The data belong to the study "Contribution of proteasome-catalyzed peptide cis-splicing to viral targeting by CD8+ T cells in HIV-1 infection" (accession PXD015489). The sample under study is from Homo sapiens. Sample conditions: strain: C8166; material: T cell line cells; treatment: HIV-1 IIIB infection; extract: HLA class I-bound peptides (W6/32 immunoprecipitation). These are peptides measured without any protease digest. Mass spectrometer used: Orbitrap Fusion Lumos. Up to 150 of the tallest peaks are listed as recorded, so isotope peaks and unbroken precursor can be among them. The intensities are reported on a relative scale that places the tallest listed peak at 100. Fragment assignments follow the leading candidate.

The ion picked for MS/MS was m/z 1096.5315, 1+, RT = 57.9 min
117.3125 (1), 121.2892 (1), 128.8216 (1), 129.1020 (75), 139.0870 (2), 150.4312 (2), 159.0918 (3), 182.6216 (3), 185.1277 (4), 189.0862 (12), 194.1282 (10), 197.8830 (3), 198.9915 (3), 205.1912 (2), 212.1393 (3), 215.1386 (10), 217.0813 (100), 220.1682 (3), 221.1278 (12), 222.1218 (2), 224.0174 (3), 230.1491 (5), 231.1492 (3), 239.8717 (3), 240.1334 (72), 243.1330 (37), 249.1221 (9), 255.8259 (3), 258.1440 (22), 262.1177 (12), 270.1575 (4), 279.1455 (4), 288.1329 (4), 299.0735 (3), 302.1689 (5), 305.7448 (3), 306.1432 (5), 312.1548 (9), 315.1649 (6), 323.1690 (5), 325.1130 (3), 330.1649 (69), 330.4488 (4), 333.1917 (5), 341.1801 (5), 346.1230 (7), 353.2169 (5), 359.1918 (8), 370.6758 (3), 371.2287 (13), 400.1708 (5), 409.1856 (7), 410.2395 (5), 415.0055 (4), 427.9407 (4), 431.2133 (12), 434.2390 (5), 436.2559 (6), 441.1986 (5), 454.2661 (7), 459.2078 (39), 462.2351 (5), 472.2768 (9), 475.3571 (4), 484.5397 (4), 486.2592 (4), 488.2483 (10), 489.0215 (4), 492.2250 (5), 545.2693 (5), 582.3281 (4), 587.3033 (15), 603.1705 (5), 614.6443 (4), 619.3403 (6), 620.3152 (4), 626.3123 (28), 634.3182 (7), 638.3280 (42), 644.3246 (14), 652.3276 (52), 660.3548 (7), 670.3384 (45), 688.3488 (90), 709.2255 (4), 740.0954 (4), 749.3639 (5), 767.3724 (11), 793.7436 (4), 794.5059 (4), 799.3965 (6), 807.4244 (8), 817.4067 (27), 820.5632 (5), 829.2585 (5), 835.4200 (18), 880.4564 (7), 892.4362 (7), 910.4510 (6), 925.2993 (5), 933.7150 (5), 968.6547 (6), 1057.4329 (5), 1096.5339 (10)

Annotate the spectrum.
ion	m/z
y2	262.12
y3	409.19
y5	638.33
y6	767.37
y7	880.46
b2	217.08
b3	330.16
b4	459.21
b5	587.30
b6	688.35
b7	835.42
b8	892.44
y4-H2O	492.23
y5-H2O	620.32
y6-H2O	749.36
b4-H2O	441.20
b6-H2O	670.34
b7-H2O	817.41
a2	189.09
a3	302.17
a4	431.21
a6	660.35
a7	807.42
precursor	1096.53
internal KT-H2O	212.14
internal EL-CO	215.14
internal TF-CO	221.13
internal KT	230.15
internal EK-H2O	240.13
internal EL	243.13
internal TF	249.12
internal EK	258.14
internal TFG-H2O	288.13
internal TFG	306.14
internal EKT-H2O	341.18
internal LEK-H2O	353.22
internal EKT	359.19
internal LEK	371.23
internal KTFG	434.24
internal LEKT	472.28
Imm-W	159.09

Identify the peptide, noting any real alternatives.
SELEKTFGW (99%)

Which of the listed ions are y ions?
y2, y3, y5, y6 and y7.

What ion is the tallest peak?
The m/z 217.0813 peak is b2, meaning the first 2 residues (SE), charge 1+.

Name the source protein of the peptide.
Nuclear body protein SP140 (SP140, Q13342), residues 100 to 108.

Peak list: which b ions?
b2, b3, b4, b5, b6, b7 and b8.